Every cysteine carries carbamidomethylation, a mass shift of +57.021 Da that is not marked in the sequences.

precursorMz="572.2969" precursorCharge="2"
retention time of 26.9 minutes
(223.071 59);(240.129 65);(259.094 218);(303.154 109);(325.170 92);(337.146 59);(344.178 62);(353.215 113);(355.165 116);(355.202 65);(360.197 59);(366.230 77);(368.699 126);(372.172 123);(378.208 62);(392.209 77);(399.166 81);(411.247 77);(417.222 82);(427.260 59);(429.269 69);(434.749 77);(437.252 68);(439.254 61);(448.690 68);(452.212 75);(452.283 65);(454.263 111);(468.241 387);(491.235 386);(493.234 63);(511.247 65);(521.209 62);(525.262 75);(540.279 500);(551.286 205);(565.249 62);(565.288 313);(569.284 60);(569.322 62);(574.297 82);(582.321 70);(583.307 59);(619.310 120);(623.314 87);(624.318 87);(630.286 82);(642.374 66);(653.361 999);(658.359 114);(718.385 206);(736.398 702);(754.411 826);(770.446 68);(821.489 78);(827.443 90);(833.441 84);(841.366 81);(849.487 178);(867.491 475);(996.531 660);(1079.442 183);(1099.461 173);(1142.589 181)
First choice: GKDPAAITLEE [near certain]
PTMs: none
Chemical formula: C49H82N12O19
Monoisotopic mass: 1142.5819 Da
Precursor mass error: -2.3 ppm
Bonds covered: 5 of 10
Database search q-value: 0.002
Observed mass: 1142.579 Da
Stretches of unproven order: G1-A6
Peak assignments: 491.235 y(4)+ | 540.279 b(6)+ | 653.361 b(7)+ | 754.411 b(8)+ | 867.491 b(9)+ | 996.531 b(10)+ | 259.094 y(2)-H2O+ | 372.172 y(3)-H2O+ | 452.212 b(5)-NH3+ | 736.398 b(8)-H2O+ | 368.699 b(8)-H2O++ | 849.487 b(9)-H2O+ | 454.263 int PAAIT

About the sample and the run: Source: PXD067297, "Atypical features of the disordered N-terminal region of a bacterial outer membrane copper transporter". This one is from Caulobacter vibrioides NA1000. Sample details: strain: NA1000; medium: PYE. Protein digestion was performed with trypsin. Measurements were performed with timsTOF Pro as the instrument.